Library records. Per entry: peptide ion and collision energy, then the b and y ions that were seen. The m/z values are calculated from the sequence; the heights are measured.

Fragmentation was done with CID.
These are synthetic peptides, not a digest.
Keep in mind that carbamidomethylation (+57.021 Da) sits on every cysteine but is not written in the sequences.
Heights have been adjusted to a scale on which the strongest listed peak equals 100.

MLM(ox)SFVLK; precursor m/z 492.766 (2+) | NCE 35
147.113 <2> y1 / 245.132 <18> b2 / 260.197 <5> y2 / 297.186 <1> y5++ / 359.265 <3> y3
370.704 <4> y6++ / 392.167 <8> b3 / 427.246 <23> y7++ / 479.199 <2> b4 / 506.334 <4> y4
593.366 <33> y5 / 626.268 <2> b5 / 725.336 <5> b6 / 740.401 <100> y6 / 838.420 <7> b7
853.485 <21> y7

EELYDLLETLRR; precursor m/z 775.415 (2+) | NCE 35
259.092 <4> b2 / 331.220 <2> y2 / 372.177 <5> b3 / 394.243 <1> y6++ / 444.304 <1> y3
450.785 <100> y7++ / 508.298 <8> y8++ / 535.240 <1> b4 / 545.352 <18> y4 / 589.830 <5> y9++
646.372 <71> y10++ / 650.267 <5> b5 / 674.394 <6> y5 / 710.893 <41> y11++ / 763.351 <4> b6
787.478 <3> y6 / 876.435 <3> b7 / 900.562 <15> y7 / 1005.478 <4> b8 / 1015.589 <3> y8
1106.525 <1> b9 / 1178.653 <1> y9 / 1219.609 <1> b10 / 1291.737 <1> y10 / 1375.710 <23> b11
1420.779 <1> y11

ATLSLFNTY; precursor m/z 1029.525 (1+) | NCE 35
373.208 <2> b4 / 397.172 <4> y3 / 486.292 <13> b5 / 544.240 <21> y4 / 633.361 <41> b6
657.324 <13> y5 / 744.356 <16> y6 / 747.404 <40> b7 / 848.451 <100> b8 / 857.440 <13> y7
958.488 <4> y8

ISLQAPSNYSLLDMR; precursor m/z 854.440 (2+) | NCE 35
306.159 <9> y2 / 314.207 <1> b3 / 421.186 <6> y3 / 442.266 <6> b4 / 449.229 <1> y7++
506.250 <1> y8++ / 513.303 <13> b5 / 534.270 <5> y4 / 598.292 <3> y10++ / 610.356 <2> b6
633.811 <3> y11++ / 647.354 <3> y5 / 697.388 <7> b7 / 697.840 <7> y12++ / 734.387 <9> y6
754.382 <14> y13++ / 797.898 <6> y14++ / 811.431 <6> b8 / 897.450 <5> y7 / 974.494 <2> b9
1011.493 <3> y8 / 1061.526 <3> b10 / 1098.525 <3> y9 / 1174.610 <4> b11 / 1195.578 <100> y10
1266.615 <28> y11 / 1287.694 <5> b12 / 1394.673 <2> y12 / 1402.721 <5> b13 / 1507.757 <1> y13
1533.762 <2> b14

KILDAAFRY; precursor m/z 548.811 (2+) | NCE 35
182.081 <3> y1 / 242.186 <7> b2 / 271.171 <1> b5++ / 314.166 <1> y5++ / 338.182 <8> y2
355.270 <6> b3 / 380.224 <1> b7++ / 428.222 <1> y7++ / 458.274 <18> b8++ / 470.297 <24> b4
485.251 <10> y3 / 556.288 <15> y4 / 612.372 <3> b6 / 627.325 <55> y5 / 742.352 <41> y6
759.440 <3> b7 / 855.436 <100> y7 / 915.541 <3> b8 / 968.520 <45> y8

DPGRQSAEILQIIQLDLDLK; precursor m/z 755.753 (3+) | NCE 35
213.087 <1> b2 / 213.608 <1> b4++ / 260.197 <9> y2 / 270.108 <3> b3 / 302.171 <2> y5++
321.154 <2> b6++ / 375.224 <14> y3 / 421.194 <4> b8++ / 426.210 <6> b4 / 477.736 <11> b9++
479.284 <7> y8++ / 488.308 <11> y4 / 534.278 <21> b10++ / 554.268 <12> b5 / 598.307 <37> b11++
603.335 <32> y5 / 641.300 <24> b6 / 654.849 <50> b12++ / 656.398 <24> y11++ / 711.391 <100> b13++
712.337 <68> b7 / 716.419 <36> y6 / 775.420 <25> b14++ / 777.461 <5> y13++ / 812.980 <6> y14++
831.962 <35> b15++ / 841.380 <7> b8 / 844.477 <26> y7 / 856.496 <8> y15++ / 889.476 <29> b16++
920.525 <19> y16++ / 946.018 <45> b17++ / 954.464 <15> b9 / 957.562 <37> y8 / 998.576 <4> y17++
1003.531 <24> b18++ / 1027.086 <4> y18++ / 1060.073 <18> b19++ / 1067.548 <12> b10 / 1070.646 <13> y9
1075.613 <3> y19++ / 1195.607 <5> b11 / 1198.704 <7> y10 / 1308.691 <3> b12 / 1311.788 <1> y11
1421.775 <1> b13 / 1424.872 <2> y12 / 1553.915 <1> y13 / 1662.917 <1> b15

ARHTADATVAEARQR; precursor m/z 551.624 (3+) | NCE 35
175.119 <4> y1 / 183.106 <1> b3++ / 228.146 <7> b2 / 230.143 <1> y3++ / 233.630 <1> b4++
265.662 <21> y4++ / 269.148 <1> b5++ / 303.178 <3> y2 / 326.662 <6> b6++ / 330.183 <2> y5++
362.180 <4> b7++ / 365.701 <3> y6++ / 412.704 <8> b8++ / 415.236 <3> y7++ / 459.279 <1> y3
462.238 <4> b9++ / 465.759 <3> y8++ / 466.252 <3> b4 / 497.757 <4> b10++ / 501.278 <100> y9++
530.316 <7> y4 / 537.289 <22> b5 / 558.791 <2> y10++ / 562.278 <1> b11++ / 594.310 <7> y11++
597.797 <1> b12++ / 644.834 <14> y12++ / 652.316 <38> b6 / 659.358 <3> y5 / 675.847 <13> b13++
713.363 <91> y13++ / 723.353 <5> b7 / 730.395 <4> y6 / 739.877 <18> b14++ / 824.401 <7> b8
829.464 <1> y7 / 923.469 <3> b9 / 930.512 <1> y8 / 994.506 <1> b10 / 1001.549 <2> y9
1116.576 <1> y10 / 1123.549 <9> b11 / 1187.613 <1> y11 / 1194.586 <1> b12 / 1288.660 <1> y12